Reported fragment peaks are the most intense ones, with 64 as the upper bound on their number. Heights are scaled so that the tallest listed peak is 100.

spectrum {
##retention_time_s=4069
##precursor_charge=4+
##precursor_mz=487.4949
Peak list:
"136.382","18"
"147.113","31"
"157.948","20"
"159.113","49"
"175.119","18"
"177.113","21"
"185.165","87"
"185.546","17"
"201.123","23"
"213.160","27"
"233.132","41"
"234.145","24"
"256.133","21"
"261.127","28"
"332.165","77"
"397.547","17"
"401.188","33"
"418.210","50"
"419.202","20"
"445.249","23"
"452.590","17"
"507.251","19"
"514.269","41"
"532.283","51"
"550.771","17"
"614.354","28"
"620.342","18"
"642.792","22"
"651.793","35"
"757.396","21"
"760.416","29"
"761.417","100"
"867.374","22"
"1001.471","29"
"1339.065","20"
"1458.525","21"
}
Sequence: M[Oxidation]IALSIDSVEDHLAW[Oxidation]SK (medium)
Measured neutral mass: 1945.950 Da
Fragment matches:
147.113	y1
234.145	y2
620.342	y5
757.396	y6
1001.471	y8
550.771	y9++
261.127	b2
332.165	b3
445.249	b4
532.283	b5
418.210	y3-H2O
642.792	y11-H2O++
514.269	b5-H2O
233.132	a2
201.123	LS internal

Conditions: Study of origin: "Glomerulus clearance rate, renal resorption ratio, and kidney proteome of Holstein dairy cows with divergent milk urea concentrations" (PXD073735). The biological material was derived from Bos taurus. Conditions of this sample: strain: German Holstein; material: kidney cortex and medulla; medium: total mixed ration, 15% crude protein. The proteins underwent trypsin digestion. What were the spectra measured on? Q Exactive HF.